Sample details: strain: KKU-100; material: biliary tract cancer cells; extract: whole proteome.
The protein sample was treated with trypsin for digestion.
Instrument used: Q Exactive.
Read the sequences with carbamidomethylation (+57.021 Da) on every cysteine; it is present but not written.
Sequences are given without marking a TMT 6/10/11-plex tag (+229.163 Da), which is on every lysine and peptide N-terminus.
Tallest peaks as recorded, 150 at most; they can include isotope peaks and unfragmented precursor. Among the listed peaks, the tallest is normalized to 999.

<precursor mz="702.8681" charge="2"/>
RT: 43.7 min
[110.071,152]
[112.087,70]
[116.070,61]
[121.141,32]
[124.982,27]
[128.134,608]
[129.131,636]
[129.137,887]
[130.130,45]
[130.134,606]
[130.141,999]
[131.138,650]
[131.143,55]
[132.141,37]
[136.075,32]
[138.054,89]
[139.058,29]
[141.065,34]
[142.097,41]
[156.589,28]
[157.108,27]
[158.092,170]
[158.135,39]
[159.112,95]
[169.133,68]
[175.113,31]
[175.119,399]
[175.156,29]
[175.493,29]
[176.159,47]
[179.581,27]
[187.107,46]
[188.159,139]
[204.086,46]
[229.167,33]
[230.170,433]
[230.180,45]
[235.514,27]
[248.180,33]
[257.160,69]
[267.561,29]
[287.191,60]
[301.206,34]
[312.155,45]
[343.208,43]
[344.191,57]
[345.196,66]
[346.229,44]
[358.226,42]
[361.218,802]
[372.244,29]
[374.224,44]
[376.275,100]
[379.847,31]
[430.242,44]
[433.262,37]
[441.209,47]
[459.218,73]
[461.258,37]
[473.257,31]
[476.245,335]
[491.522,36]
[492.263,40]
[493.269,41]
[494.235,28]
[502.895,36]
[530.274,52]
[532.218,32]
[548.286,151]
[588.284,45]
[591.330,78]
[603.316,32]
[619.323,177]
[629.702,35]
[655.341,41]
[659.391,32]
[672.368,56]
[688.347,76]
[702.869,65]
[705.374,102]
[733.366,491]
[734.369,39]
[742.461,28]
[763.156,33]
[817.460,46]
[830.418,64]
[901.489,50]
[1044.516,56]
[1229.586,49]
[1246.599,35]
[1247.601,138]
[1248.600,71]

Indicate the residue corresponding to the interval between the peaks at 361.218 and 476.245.
The spacing comes out at 115.027. That corresponds to asparagine (N) with deamidation, residue mass 115.027.

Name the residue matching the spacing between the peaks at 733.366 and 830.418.
A difference of 97.052 is observed; it matches proline (P), residue mass 97.053.

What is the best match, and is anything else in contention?
- GSSSANPVN[Deamidated]SVR [99%]

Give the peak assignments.
imm(R-NH3): 112.087
reporter ion: 128.134
reporter ion: 129.131
reporter ion: 129.137
reporter ion: 130.130
reporter ion: 130.134
reporter ion: 130.141
reporter ion: 131.138
reporter ion: 131.143
reporter ion M+1: 132.141
y1-H2O: 157.108
y1-NH3: 158.092
int SV-CO: 159.112
y1: 175.119
int SV: 187.107
cleaved tag: 230.170
y2-NH3: 257.160
b1: 287.191
int PVN[Deamidated]: 312.155
y3-H2O: 343.208
y3-NH3: 344.191
a2: 346.229
y3: 361.218
b2: 374.224
a3: 433.262
y4-NH3: 459.218
b3: 461.258
y4: 476.245
b4-H2O: 530.274
b4: 548.286
a5: 591.330
b5: 619.323
y6-NH3: 655.341
y6: 672.368
parent 2+: 702.869
a6: 705.374
b6: 733.366
b6 M+1: 734.369
b7: 830.418
b9: 1044.516

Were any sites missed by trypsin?
None present.

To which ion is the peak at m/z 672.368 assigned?
The signal at m/z 672.368 corresponds to y6, namely the last 6 residues (PVNSVR), charge 1+.